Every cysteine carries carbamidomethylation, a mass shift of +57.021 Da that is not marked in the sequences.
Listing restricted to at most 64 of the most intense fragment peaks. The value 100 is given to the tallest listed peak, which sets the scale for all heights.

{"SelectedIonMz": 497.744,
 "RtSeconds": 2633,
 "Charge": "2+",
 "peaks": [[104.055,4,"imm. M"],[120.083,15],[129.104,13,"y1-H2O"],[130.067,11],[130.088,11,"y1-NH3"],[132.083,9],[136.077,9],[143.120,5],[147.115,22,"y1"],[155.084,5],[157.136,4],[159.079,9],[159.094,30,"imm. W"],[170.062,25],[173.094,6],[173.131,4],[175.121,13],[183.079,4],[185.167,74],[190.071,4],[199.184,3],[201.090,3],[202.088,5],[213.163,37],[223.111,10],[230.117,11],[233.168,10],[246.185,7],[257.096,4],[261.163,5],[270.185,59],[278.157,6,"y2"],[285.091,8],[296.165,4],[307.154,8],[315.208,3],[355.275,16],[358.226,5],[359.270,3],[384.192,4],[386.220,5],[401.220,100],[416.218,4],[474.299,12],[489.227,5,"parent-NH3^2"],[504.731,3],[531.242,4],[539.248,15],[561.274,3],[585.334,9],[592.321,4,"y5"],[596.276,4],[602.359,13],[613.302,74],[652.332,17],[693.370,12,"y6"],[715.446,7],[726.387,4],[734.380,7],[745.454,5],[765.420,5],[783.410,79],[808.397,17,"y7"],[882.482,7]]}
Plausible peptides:
#1 WDTSNLMK [fairly confident]
PTMs: none | Molecular formula: C43H67N11O14S | Calculated mass: 993.4590 Da | Matched intensity: 14% | Cleavages seen: 5 of 7 | Protein: Magnesium-transporting ATPase, P-type 1 (mgtA, A0AAW9K3E9) | Position in protein: 733-740 | Neutral mass: 993.473 Da
Probable co-eluting peptide: LVGLPDPER/2 at m/z 498.29, with y1 175.121, b2 213.163, b3 270.185, y3 401.220, y5 613.302, y6 726.387, y7 783.410, y8 882.482

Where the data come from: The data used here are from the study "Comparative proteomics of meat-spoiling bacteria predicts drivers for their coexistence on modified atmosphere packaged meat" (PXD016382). Sample details: material: bacterial cells; medium: meat simulation medium; time: exponential growth phase. Proteins were proteolysed with trypsin. These are HCD spectra acquired on Q Exactive HF-X.